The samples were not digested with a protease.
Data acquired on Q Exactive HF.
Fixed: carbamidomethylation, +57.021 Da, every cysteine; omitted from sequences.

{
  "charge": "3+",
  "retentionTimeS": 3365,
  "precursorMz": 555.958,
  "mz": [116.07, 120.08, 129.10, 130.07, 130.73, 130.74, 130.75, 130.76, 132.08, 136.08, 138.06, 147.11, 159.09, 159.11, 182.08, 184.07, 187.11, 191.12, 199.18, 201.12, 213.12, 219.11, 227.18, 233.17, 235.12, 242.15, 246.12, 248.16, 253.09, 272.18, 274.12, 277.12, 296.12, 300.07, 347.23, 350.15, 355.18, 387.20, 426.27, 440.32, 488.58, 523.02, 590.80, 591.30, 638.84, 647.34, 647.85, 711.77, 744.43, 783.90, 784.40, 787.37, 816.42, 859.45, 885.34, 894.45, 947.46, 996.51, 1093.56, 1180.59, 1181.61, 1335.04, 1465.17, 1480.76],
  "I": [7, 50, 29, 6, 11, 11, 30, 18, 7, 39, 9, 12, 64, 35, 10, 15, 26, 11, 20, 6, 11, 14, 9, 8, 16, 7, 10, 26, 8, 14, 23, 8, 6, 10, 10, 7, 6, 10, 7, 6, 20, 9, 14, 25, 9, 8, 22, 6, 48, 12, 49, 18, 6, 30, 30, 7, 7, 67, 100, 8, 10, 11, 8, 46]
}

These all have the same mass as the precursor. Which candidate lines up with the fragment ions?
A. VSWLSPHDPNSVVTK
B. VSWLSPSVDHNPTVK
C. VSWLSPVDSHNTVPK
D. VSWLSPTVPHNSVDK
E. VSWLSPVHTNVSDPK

The answer is A. Matches (b and y ions) = 12 for A, 9 for B, 8 for C, 8 for D and 8 for E.

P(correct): 99%
Fragment ions:
m/z 1093.56: y10
m/z 996.51: y9
m/z 159.09: imm W
m/z 744.43: y7
m/z 159.11: a2
m/z 859.45: y8
m/z 129.10: y1-H2O
m/z 187.11: b2
m/z 248.16: y2
m/z 274.12: int SW
m/z 235.12: int PH
m/z 590.80: y11 2+
m/z 783.90: y14 2+
m/z 147.11: y1
m/z 1181.61: y11 isotope
m/z 387.20: int SWL
m/z 347.23: y3
m/z 246.12: int SW-CO
m/z 647.34: y12 2+
m/z 253.09: int HD
m/z 1180.59: y11
m/z 350.15: int PHD
m/z 116.07: y2-NH3 2+
m/z 201.12: int LS
m/z 355.18: b3-H2O